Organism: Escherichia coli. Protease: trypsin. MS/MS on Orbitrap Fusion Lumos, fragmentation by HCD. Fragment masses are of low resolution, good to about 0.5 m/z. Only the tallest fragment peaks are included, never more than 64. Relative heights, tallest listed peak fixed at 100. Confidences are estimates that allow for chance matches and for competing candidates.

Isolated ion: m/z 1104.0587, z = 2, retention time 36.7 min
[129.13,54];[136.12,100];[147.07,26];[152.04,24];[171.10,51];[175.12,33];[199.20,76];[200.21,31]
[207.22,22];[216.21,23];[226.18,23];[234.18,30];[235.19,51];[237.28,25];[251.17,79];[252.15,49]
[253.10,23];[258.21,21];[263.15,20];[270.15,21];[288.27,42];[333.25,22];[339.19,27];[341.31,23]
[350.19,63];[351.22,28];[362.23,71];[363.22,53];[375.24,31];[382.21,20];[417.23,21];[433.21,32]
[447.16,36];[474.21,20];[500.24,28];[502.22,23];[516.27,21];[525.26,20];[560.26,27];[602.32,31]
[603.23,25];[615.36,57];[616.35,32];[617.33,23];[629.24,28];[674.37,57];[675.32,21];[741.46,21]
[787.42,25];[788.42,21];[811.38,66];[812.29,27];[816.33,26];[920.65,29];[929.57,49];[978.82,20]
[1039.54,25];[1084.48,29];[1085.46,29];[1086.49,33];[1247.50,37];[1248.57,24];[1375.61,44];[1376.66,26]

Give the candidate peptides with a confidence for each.
VVYAQSALGAYSSVHNINADK
Assignment confidence: 98%

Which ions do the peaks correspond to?
129.13: y1-H2O
136.12: imm Y
147.07: y1
171.10: a2
199.20: b2
333.25: y3
362.23: b3
433.21: b4
447.16: y4
560.26: y5
674.37: y6
675.32: y6 isotope
811.38: y7
812.29: y7 isotope
1084.48: y10
1247.50: y11
1248.57: y11 isotope
1375.61: y13
1376.66: y13 isotope

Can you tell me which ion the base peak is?
The peak at m/z 136.12 is imm Y: the immonium ion of tyrosine.